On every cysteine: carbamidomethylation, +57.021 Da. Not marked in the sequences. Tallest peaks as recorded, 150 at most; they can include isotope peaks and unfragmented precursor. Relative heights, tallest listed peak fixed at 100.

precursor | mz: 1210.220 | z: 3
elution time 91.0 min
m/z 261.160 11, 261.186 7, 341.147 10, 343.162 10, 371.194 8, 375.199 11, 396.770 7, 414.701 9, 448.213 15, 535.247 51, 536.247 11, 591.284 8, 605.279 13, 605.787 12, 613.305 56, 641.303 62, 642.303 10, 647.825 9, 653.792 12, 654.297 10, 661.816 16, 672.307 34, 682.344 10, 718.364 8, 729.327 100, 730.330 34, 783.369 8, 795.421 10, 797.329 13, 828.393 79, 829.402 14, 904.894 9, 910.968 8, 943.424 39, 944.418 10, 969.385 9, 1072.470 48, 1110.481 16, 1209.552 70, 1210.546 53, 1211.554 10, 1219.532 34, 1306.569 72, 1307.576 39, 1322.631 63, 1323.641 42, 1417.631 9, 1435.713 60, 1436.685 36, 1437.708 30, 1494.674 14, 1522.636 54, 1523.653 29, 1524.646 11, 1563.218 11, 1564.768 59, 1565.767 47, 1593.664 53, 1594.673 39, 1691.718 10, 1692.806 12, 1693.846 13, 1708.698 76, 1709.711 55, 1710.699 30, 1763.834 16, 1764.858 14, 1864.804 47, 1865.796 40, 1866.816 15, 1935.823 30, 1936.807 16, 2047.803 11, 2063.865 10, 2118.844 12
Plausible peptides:
1. FLNEHPGGEEVLLEQAGVDASESFEDVGHSSDAR as its M+1 isotope	moderate, 65%
2. FLNEHPGGEEVLLEQ[Deamidated]AGVDASESFEDVGHSSDAR	very weak, 20%
The 1 Da shift has two readings: isotope or deamidation.
Protein match: Cytochrome b5 type B (CYB5B, O43169)
Residues: 55-88
Organism: Homo sapiens
Observed mass: 3627.638 Da (M+1 peak)
Assigned peaks, taking the likeliest candidate: 729.327 y7, 828.393 y8, 1708.698 y16, 1306.569 y12, 1322.631 b12, 641.303 b5, 1435.713 b13, 1564.768 b14, 613.305 a5, 1709.711 y16 isotope, 1522.636 y14, 1593.664 y15, 535.247 y5, 1072.470 y10, 1565.767 b14 isotope, 1864.804 y18, 1323.641 b12 isotope, 1865.796 y18 isotope, 943.424 y9, 1307.576 y12 isotope, 1594.673 y15 isotope, 1219.532 y11, 730.330 y7 isotope, 672.307 y6, 1935.823 y19, 1523.653 y14 isotope, 1110.481 b10, 661.816 b12 2+, 1763.834 b16, 448.213 y4, 829.402 y8 isotope, 605.279 b11 2+, 797.329 y15 2+, 653.792 y12 2+, 1692.806 b15, 375.199 b3, 1524.646 y14 2nd isotope, 536.247 y5 isotope, 261.160 b2, 1691.718 b32 2+, 341.147 int. PGGE, 654.297 y12 2+ isotope, 642.303 b5 isotope, 343.162 int. AGVD, 2063.865 y20, 414.701 y8 2+, 371.194 int. LEQ, 718.364 b13 2+

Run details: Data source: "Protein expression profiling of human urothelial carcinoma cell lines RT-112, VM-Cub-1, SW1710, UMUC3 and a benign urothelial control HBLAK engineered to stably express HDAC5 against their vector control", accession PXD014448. The origin of the sample is Homo sapiens. Sample details: strain: RT-112; material: cultured cells; genotype: HDAC5 overexpression (lentiviral); health: urothelial carcinoma; medium: DMEM GlutaMAX with 10% fetal calf serum. Proteins were digested with trypsin. Measured on Q Exactive (HCD).